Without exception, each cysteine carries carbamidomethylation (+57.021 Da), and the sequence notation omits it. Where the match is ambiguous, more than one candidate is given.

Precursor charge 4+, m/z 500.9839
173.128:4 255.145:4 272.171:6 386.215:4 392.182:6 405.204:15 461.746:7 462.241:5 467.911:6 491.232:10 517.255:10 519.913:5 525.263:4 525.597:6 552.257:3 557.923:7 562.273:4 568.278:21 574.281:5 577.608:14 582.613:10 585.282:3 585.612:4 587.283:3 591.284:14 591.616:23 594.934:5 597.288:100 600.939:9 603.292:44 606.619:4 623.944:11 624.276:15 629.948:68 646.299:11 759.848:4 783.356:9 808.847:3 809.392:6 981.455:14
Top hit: ISENPRRS(ph)PTHEMNPR, more likely than not; or IS(ph)ENPRRSPTHEMNPR, less likely
Localization is not certain.
Protein match: Opalin (Opalin, Q7M750) | Location: 83-98 | Organism: Mus musculus | Measured neutral mass: 1999.906 Da
Matched peaks, taking the likeliest candidate: 629.948 -> y15(3+), 981.455 -> y8, 646.299 -> y5, 517.255 -> y4, 491.232 -> y8(2+), 783.356 -> y6, 600.939 -> y14(3+), 461.746 -> b8-H3PO4(2+), 557.923 -> y13(3+), 392.182 -> y6(2+), 272.171 -> y2, 519.913 -> y12(3+), 173.128 -> a2, 255.145 -> y2-NH3, 386.215 -> y3

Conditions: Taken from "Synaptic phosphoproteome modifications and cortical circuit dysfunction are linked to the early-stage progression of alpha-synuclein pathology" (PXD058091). The material is from Mus musculus. The sample: strain: C57; material: sensorimotor cortex homogenate; treatment: alpha-synuclein preformed fibrils; time: 3 months post-injection; extract: phosphopeptide enrichment (PolyMAC). The digest was prepared with trypsin. Instrument: Orbitrap Fusion Lumos, HCD.